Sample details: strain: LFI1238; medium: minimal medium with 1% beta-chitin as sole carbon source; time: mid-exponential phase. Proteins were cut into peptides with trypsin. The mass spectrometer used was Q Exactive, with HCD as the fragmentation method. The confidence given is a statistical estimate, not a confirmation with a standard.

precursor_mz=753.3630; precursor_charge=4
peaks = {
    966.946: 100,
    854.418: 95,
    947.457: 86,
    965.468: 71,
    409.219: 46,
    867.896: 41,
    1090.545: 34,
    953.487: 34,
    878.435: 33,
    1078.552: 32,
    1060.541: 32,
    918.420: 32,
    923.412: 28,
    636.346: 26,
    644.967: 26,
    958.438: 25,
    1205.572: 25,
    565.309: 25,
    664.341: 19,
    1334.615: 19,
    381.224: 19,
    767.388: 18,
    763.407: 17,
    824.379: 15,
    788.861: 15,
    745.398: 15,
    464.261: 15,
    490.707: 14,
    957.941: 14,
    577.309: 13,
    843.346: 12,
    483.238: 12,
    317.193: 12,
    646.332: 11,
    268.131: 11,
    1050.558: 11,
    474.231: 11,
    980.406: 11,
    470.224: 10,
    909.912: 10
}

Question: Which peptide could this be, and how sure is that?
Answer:
- SLAHPASVDSLPTSANQEDHVSMATFAAR [almost certain]

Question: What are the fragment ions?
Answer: y18++ (966.946), y8 (854.418), b10-H2O (947.457), b10 (965.468), b4 (409.219), y16++ (867.896), y10 (1090.545), y9 (953.487), b9 (878.435), b11 (1078.552), b11-H2O (1060.541), y17++ (918.420), y6 (636.346), y18+++ (644.967), y18-NH3++ (958.438), y11 (1205.572), y5 (565.309), b7 (664.341), y12 (1334.615), a4 (381.224), y7 (767.388), b8 (763.407), y15++ (824.379), y14++ (788.861), b8-H2O (745.398), y4 (464.261), y18-H2O++ (957.941), b6 (577.309), b10++ (483.238), y3 (317.193), b7-H2O (646.332), a11 (1050.558), b10-H2O++ (474.231), internal PASVD (470.224), y17-NH3++ (909.912)

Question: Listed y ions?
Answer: y3, y4, y5, y6, y7, y8, y9, y10, y11, y12, y14, y15, y16, y17 and y18.

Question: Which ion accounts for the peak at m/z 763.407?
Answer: m/z 763.407: b8, the first 8 residues (SLAHPASV), charge 1+.

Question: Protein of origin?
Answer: Histidine ammonia-lyase (hutH, B6ERX8), residues 398 to 426.

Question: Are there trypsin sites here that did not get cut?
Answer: None.